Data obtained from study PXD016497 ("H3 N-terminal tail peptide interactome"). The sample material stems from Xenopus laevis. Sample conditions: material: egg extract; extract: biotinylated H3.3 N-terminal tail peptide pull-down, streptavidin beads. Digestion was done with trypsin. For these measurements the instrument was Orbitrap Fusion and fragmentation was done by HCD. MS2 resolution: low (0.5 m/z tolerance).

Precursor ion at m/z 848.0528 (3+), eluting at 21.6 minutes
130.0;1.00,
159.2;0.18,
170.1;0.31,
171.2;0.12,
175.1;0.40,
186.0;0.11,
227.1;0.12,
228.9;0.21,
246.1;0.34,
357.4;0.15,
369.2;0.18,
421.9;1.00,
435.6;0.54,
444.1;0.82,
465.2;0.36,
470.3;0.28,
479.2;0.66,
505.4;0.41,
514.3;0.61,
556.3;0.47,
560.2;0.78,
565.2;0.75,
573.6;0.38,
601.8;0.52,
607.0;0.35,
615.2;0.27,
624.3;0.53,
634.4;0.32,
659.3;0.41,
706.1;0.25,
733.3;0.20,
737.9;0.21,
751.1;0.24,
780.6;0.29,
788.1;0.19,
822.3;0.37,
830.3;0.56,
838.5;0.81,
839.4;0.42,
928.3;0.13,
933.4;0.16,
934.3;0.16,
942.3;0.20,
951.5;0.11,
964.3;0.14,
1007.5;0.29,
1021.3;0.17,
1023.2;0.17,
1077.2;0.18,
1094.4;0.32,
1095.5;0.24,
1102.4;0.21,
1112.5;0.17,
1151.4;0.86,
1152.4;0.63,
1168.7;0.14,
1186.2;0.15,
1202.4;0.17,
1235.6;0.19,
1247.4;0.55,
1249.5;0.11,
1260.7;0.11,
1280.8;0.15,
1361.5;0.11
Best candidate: NNYRNAHSATTW[+31.9898]SGQYVGGAEAR
Chance of being right: 85%
Also possible: none of these [15%]
PTMs: dioxidation on W12
Elemental formula: C106H156N36O38
Precursor mass error: -0.6 ppm
Intensity explained: 28%
Bonds covered: 12 of 22
Protein match: Streptavidin (P22629)
Position in protein: 105-127
Organism: Streptomyces avidinii
Neutral mass: 2541.137 Da
Residues whose order the peaks leave open: Y3-A6, A9-T10, T11-W12, G14-Q15, G18-E21
Peak labels: y1 at 175.1, b2 at 228.9, y2 at 246.1, b7 2+ at 435.6, b8 2+ at 479.2, y6 at 560.2, b10 2+ at 565.2, y7 at 659.3, b6 at 733.3, y8 at 822.3, y9-NH3 or b16-H2O 2+ at 933.4, b16 2+ at 942.3, y10 at 1007.5, y11 at 1094.4, y11 M+1 at 1095.5, b10-NH3 at 1112.5